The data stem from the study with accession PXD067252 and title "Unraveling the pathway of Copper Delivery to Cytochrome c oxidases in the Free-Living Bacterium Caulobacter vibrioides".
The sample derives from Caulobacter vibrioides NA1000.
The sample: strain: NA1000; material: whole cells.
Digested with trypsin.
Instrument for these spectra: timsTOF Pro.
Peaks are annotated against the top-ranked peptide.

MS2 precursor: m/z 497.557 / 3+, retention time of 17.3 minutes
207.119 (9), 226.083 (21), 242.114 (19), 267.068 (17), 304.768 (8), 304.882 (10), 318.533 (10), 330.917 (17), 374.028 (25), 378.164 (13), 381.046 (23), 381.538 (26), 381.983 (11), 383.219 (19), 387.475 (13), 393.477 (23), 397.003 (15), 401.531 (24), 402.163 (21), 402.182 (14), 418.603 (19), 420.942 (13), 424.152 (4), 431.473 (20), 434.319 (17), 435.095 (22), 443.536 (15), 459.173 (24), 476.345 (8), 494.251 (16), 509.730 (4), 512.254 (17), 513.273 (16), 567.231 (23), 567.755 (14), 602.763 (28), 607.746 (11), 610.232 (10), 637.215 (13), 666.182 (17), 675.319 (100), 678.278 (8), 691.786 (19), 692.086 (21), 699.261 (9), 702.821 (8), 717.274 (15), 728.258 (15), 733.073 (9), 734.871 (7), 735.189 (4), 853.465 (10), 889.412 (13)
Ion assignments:
y3	383.22
y4	512.25
y5	675.32
y7	889.41
y8^2+	509.73
y10^2+	602.76
b7	717.27
y4-H2O	494.25
b7-H2O	699.26
internal DVY	378.16
internal TNAD	402.16
internal DEDV	459.17
Peptide: ATNADEDVYEAHR
Estimated confidence: 99%
Calculated monoisotopic mass: 1489.6433 Da
Explained intensity: 31%
Bond coverage: 7 of 12
From protein: Aminomethyltransferase family protein (CCNA_00389, A0A0H3C3H4)
Protein's organism: Caulobacter vibrioides
Precursor neutral mass: 1489.649 Da
Residues the ladder does not order: A1-N3, A4-D5, A11-R13